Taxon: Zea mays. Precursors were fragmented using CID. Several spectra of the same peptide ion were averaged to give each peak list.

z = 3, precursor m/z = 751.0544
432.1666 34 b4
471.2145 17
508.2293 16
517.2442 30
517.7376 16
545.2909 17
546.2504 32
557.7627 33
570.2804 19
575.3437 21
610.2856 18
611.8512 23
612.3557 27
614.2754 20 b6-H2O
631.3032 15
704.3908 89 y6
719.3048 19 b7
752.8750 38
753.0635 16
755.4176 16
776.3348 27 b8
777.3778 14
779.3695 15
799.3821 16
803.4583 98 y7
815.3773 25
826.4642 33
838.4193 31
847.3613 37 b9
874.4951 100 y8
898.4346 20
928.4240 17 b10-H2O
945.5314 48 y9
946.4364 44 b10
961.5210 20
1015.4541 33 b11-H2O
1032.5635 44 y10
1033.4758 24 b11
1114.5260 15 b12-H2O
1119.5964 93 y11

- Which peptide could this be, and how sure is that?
  SETNISSGAVSVSSAAVELALMK
Confidence: confident, 99%